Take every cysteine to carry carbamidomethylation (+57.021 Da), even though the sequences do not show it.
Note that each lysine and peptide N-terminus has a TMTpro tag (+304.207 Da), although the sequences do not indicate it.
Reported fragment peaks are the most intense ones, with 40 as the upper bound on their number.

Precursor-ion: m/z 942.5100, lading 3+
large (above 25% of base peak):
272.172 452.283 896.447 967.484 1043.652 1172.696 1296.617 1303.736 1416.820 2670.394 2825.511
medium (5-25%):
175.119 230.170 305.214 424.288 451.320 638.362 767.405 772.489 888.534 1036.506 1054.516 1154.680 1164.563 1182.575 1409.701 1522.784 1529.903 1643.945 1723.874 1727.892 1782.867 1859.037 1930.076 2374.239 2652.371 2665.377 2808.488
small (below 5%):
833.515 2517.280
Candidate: FWEEASQNLLMEPIKEPR
Conf.: firm, 99%
Modified residues: only the fixed ones; Elemental formula: C116[13C]14H203N27[15N]4O36S; Monoisotopic mass: 2824.5079 Da; Share of listed intensity explained: 79%; Cleavages seen: 15 of 17; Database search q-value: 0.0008; Source protein: LIM domain only protein 7 isoform X3 (LMO7, A0A9F5IFL9); Protein positions: 928-945; Organism: Python bivittatus; Observed mass: 2824.508 Da
Assigned peaks: 175.12 = y1, 272.17 = y2, 305.21 = cleaved tag, 424.29 = a1, 452.28 = b1, 638.36 = b2, 767.41 = b3, 772.49 = EPIK internal, 833.52 = y4, 896.45 = b4, 967.48 = b5, 1036.51 = b6-18, 1043.65 = y6, 1054.52 = b6, 1154.68 = y7-18, 1164.56 = b7-18, 1172.70 = y7, 1182.58 = b7, 1296.62 = b8, 1303.74 = y8, 1409.70 = b9, 1416.82 = y9, 1522.78 = b10, 1529.90 = y10, 1643.95 = y11, 1782.87 = b12, 1859.04 = y13, 1930.08 = y14, 2374.24 = y17, 2825.51 = precursor

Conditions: The material is from Python bivittatus. Conditions of this sample: material: heart ventricle tissue; mixed: pooled feeding timepoints (TMT multiplex). Enzyme: trypsin. MS instrument: Q Exactive HF-X. Processing: isotope clusters collapsed and converted to charge 1; other peaks left as measured.